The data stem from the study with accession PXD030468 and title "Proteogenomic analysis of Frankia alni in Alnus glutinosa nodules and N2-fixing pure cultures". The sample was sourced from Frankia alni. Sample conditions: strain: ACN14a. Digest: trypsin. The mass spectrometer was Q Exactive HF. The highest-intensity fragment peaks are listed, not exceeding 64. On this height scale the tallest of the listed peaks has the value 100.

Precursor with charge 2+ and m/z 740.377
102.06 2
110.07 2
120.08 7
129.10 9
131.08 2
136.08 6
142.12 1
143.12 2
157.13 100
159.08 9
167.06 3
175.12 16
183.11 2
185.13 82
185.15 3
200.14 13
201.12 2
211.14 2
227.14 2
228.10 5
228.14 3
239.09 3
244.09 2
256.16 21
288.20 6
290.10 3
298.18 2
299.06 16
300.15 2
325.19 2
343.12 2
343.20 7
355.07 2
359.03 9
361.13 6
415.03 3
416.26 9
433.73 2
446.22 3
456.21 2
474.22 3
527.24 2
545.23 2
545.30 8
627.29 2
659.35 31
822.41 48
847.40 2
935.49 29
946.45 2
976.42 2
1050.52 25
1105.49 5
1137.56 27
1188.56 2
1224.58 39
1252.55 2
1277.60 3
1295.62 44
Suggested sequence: AIASSDLYNEQLR - confident, 99%
Modifications: none | Formula: C63H102N18O23 | Share of listed intensity explained: 81% | Backbone bonds with an ion: 11 of 12 | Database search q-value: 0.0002 | Protein match: Transaldolase (tal, Q0RH18) | Taxon: Frankia alni | Observed mass: 1478.739 Da
Fragment ions: imm. E (102.06), int. AS-CO (131.08), imm. Y (136.08), a2 (157.13), int. AS (159.08), y1 (175.12), b2 (185.13), int. NE (244.09), b3 (256.16), y2 (288.20), int. SSD (290.10), b4-H2O (325.19), b4 (343.20), int. ASSD (361.13), y3 (416.26), b6-H2O (527.24), y4 (545.30), y5 (659.35), y6 (822.41), y7 (935.49), y8 (1050.52), y9 (1137.56), y10 (1224.58), y11-H2O (1277.60), y11 (1295.62)